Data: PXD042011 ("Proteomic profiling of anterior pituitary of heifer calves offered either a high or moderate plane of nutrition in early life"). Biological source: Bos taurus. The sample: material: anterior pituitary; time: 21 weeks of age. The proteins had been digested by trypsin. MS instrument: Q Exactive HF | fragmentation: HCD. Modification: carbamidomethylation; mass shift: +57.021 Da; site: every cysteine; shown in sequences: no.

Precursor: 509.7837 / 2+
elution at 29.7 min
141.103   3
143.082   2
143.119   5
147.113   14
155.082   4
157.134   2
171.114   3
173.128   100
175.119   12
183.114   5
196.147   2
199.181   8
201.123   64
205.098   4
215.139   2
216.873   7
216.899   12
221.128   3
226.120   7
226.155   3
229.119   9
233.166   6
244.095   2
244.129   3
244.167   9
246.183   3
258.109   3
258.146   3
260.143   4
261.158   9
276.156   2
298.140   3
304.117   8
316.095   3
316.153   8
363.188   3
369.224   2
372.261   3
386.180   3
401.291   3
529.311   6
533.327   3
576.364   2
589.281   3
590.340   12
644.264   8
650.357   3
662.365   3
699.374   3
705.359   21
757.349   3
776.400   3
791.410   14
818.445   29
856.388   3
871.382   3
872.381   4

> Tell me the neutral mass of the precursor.
The calculation (m/z − 1.00728) × 2 returns 1017.553 Da.

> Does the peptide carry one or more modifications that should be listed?
The answer is no.

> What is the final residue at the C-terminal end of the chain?
Lysine, K.

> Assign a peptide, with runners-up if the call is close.
SIIDSMKPK 99%

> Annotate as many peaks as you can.
173.128 -> a2 | 201.123 -> b2 | 818.445 -> y7 | 705.359 -> y6 | 147.113 -> y1 | 590.340 -> y5 | 229.119 -> int(ID) | 244.167 -> y2 | 316.153 -> int(IDS) | 183.114 -> b2-H2O | 260.143 -> int(MK) | 372.261 -> y3 | 226.155 -> y2-H2O | 298.140 -> int(IDS-H2O)